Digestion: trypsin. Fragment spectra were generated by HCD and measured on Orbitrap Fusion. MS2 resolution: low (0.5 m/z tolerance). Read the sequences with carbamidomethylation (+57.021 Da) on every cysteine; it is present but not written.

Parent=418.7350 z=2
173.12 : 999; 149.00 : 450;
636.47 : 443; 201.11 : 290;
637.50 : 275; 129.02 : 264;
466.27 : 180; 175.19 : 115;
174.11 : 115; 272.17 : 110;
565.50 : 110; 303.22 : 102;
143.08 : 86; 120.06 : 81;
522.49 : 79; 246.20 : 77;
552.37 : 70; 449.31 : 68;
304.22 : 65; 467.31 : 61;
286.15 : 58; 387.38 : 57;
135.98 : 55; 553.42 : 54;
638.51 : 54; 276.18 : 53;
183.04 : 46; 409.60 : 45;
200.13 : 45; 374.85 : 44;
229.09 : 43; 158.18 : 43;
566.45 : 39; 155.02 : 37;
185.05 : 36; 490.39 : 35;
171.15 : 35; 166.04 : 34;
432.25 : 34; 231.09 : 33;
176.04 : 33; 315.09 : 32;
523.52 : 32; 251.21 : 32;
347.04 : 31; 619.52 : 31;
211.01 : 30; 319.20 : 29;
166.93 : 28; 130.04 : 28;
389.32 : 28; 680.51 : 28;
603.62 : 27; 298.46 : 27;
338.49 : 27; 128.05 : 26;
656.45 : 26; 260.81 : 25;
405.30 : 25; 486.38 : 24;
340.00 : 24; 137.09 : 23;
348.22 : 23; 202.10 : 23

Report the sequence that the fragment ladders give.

At charge 2+, a precursor m/z of 418.7350 gives a neutral mass of 835.455 Da.

The y ions, taken from the C-terminus, build up from water plus a proton (19.018):
y1 175.19: +156.17 = R
y2 246.20: +71.01 = A
y3 303.22: +57.02 = G
y4 466.27: +163.05 = Y
y5 565.50: +99.23 = V
y6 636.47: +70.97 = A
Step from the last y ion to MH+: 199.99 = a gap that may be A + E, or L/I + S, or T + V (this step gives no order)

With a proton (1.007) as the starting point, the b ladder from the N-terminus reads:
b2 201.11: +200.10 = a gap that may be A + E, or L/I + S, or T + V (this step gives no order)
b3 272.17: +71.06 = A

The steps fix {200.10}AVYGAR, where a mass stands for residues that they leave open.

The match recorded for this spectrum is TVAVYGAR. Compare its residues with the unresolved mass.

- TV: calculated 200.116, observed 200.10
Calculated mass 835.455 Da; observed 835.455 Da.

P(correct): 0.99
Peak identities: {"158.18": "y1-17", "173.12": "a2", "175.19": "y1", "201.11": "b2", "246.20": "y2", "272.17": "b3", "286.15": "y3-17", "303.22": "y3", "466.27": "y4", "467.31": "y4 13C", "565.50": "y5", "566.45": "y5 13C", "636.47": "y6"}